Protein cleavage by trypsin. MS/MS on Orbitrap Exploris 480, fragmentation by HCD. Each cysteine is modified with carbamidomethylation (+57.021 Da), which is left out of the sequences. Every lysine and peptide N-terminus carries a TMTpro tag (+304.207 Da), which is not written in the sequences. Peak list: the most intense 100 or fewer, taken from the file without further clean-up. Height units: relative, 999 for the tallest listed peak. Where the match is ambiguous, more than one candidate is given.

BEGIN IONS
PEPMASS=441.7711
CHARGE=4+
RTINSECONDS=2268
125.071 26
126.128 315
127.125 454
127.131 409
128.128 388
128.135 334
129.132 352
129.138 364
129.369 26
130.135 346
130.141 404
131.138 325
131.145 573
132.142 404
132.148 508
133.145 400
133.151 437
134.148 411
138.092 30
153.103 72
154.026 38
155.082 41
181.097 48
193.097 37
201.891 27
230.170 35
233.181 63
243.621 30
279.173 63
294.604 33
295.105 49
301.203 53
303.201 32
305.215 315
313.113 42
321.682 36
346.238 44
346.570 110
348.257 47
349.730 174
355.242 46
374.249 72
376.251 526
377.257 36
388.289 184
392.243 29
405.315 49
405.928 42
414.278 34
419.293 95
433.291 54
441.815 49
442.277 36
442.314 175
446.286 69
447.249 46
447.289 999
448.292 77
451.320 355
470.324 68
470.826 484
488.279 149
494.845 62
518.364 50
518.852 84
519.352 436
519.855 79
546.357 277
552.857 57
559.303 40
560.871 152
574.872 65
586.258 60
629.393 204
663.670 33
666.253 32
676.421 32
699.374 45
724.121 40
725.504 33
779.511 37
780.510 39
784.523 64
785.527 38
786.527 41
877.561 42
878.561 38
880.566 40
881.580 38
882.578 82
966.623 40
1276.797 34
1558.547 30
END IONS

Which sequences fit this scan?
AAVT(ph)PGKK
Certainty: almost certain, 99%

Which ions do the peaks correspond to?
126.128  reporter ion
127.125  reporter ion
127.131  reporter ion
128.128  reporter ion
128.135  reporter ion
129.132  reporter ion
129.138  reporter ion
130.135  reporter ion
130.141  reporter ion
131.138  reporter ion
131.145  reporter ion
132.142  reporter ion
132.148  reporter ion
133.145  reporter ion
133.151  reporter ion
134.148  reporter ion
155.082  internal PG
305.215  intact tag
346.570  y4^3+
348.257  a1
376.251  b1
377.257  b1 M+1
419.293  a2
447.289  b2
448.292  b2 M+1
451.320  y1
470.826  y3^2+
518.364  a3
519.352  y4^2+
519.855  y4^2+ M+1
546.357  b3
560.871  y5-H3PO4^2+
629.393  b4-H3PO4